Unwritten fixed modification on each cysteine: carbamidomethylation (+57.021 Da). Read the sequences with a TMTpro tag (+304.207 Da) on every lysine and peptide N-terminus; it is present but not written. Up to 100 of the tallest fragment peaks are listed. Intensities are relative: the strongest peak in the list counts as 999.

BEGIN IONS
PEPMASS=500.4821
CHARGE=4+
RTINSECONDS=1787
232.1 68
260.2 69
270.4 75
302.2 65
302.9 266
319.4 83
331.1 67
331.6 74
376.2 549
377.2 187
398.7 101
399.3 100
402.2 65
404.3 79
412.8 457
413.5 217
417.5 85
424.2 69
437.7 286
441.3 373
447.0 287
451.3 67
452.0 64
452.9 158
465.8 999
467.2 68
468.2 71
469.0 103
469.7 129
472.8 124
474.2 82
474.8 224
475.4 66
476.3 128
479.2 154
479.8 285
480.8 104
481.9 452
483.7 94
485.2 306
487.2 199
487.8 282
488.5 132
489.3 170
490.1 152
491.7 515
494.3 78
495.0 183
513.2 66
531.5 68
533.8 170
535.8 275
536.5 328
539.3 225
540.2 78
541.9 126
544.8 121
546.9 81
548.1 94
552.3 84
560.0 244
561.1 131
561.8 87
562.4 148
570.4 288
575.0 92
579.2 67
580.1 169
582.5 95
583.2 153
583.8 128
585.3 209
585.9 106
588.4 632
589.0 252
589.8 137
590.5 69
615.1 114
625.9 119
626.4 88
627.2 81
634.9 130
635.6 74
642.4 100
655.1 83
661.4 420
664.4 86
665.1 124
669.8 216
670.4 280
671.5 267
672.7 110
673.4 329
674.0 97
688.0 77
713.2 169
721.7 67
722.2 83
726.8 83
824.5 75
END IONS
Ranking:
- NQGGYGGSSSSSSYGSGR [99%]
Modified residues: only the fixed ones
Formula: C74[13C]7H124N24[15N]2O33
Precursor mass error: -0.3 ppm
Explained intensity: 19%
Bond coverage: 10 of 17
Precursor neutral mass: 1997.899 Da
Order taken from the database: N1-Q2, G15-S16, G17-R18
Peak labels: 232.1: y2; 302.2: y3-NH3; 376.2: y4; 377.2: y4 isotope; 487.8: y10++; 531.5: y11++; 539.3: y5; 540.2: y5 isotope; 560.0: y12++; 588.4: y13++; 626.4: y6; 661.4: b4; 669.8: y14++; 726.8: y16++; 824.5: b5

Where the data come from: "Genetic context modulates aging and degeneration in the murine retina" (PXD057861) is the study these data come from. Source organism: Mus musculus. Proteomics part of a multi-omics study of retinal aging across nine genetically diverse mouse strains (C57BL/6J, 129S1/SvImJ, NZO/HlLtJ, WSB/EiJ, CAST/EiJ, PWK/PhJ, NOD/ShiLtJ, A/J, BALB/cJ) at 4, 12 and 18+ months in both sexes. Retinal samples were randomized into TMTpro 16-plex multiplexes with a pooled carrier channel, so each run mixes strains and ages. Sample details: material: retina; mixed conditions: nine mouse strains at 4, 12 and 18 months, both sexes, plus pooled carrier channel. Proteolytic enzyme: trypsin. Acquired on Orbitrap Eclipse with CID. Fragments were measured at unit resolution, so match them within 0.5 m/z.